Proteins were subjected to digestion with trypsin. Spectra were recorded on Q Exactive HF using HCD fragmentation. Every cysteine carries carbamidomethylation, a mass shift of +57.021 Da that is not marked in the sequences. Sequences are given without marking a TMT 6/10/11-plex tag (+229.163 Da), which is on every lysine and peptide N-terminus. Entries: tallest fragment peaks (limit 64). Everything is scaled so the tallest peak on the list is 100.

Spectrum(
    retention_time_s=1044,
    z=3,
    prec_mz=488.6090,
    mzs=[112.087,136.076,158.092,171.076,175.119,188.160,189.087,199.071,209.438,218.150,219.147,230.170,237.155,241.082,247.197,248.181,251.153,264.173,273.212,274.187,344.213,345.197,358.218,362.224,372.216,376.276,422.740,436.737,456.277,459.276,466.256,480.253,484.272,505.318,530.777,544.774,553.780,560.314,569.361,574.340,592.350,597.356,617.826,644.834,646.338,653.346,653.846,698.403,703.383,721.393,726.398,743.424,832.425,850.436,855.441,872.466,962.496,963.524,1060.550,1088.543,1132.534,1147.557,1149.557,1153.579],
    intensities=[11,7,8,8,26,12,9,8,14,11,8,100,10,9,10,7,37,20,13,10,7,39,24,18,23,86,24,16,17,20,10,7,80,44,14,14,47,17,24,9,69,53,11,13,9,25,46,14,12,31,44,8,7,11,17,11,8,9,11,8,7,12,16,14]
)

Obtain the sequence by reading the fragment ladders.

Precursor m/z 488.6090, charge 3+, neutral mass 1462.805 Da.

y series, read from the C-terminus, beginning at water plus a proton (19.018):
y1 376.276: +357.258 = K(+229.16)
y2 505.318: +129.042 = E
y3 592.350: +87.032 = S
y4 721.393: +129.043 = E
y5 850.436: +129.043 = E
y6 963.524: +113.088 = L/I
From: last y ion; to: whole peptide (MH+); difference: 500.29 = a mass that would fit D + R, after taking off the terminal +229.16

For the b series, read from the N-terminus and start from a proton (1.007):
b1 345.197: +344.190 = D with the terminal +229.16
b? 743.424: +398.227 = an unread stretch
b? 872.466: +129.042 = E
b? 1088.543: +216.077 = a mass that would fit D + T, or E + S
Remainder from the last b ion to MH+ minus water: 357.26 = K(+229.16)

b 345.197 plus y 963.524 differs from the neutral mass plus two protons by 156.10 = R

The peptide in the match is DRLEESEK, at 1462.803 Da by calculation. Telling L from I takes more than these masses.

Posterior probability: 99%
Labelled peaks:
| m/z | ion |
|---|---|
| 376.276 | y1 |
| 505.318 | y2 |
| 592.350 | y3 |
| 721.393 | y4 |
| 850.436 | y5 |
| 963.524 | y6 |
| 560.314 | y7++ |
| 345.197 | b1 |
| 251.153 | b2++ |
| 743.424 | b4 |
| 372.216 | b4++ |
| 872.466 | b5 |
| 436.737 | b5++ |
| 480.253 | b6++ |
| 1088.543 | b7 |
| 544.774 | b7++ |
| 574.340 | y3-H2O |
| 703.383 | y4-H2O |
| 832.425 | y5-H2O |
| 484.272 | b2-NH3 |
| 597.356 | b3-NH3 |
| 726.398 | b4-NH3 |
| 855.441 | b5-NH3 |
| 1060.550 | a7 |
| 112.087 | immonium R-NH3 |
| 230.170 | intact tag |